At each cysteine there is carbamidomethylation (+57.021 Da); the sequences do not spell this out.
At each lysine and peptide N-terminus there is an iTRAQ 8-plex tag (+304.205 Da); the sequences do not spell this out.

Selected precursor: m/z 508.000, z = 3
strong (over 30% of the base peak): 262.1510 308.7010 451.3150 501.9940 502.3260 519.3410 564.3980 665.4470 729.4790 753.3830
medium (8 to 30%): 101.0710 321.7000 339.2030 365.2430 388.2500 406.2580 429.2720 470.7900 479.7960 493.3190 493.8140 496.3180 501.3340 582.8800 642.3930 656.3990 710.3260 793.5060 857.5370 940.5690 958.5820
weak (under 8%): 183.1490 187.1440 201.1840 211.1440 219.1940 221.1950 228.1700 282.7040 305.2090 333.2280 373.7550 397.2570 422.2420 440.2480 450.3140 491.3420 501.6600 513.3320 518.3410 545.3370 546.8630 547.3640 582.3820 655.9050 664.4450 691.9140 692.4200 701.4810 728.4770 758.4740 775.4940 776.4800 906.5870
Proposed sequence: TIPLQTLK, 99%
Mods: only the fixed ones
Elemental formula: C56[13C]14H124N16[15N]2O18
Calculated monoisotopic mass: 1520.9751 Da
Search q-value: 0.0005
Organism: Phaeodactylum tricornutum
Order taken from the database: none
Assignments: y(1) +K (451.3150), y(2) +L (564.3980), y(2)^2 (282.7040), y(3) +T (665.4470), y(3)^2 (333.2280), y(4) +Q (793.5060), y(4)^2 (397.2570), y(5) +L (906.5870), y(6)^2 +P (502.3260), b(1) +T (406.2580), b(2) +I (519.3410), b(4) +PL (729.4790), b(5) +Q (857.5370), b(6) +T (958.5820), y(4)-18 (775.4940), y(4)-17 (776.4800), y(4)-18^2 (388.2500), y(6)-18^2 (493.3190), y(6)-17^2 (493.8140), b(2)-18 (501.3340), b(6)-18 (940.5690), a(2) (491.3420), a(4) (701.4810), p-18^3 (501.9940), int(IP-28) (183.1490), int(IP) (211.1440), int(PLQ) (339.2030), int(PLQT) (440.2480), imm. Q (101.0710), tag ion (305.2090)

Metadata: The sample is from Phaeodactylum tricornutum. Sample conditions: material: cells. Peptides were generated by digestion with trypsin. What were the spectra measured on? LTQ Orbitrap Velos.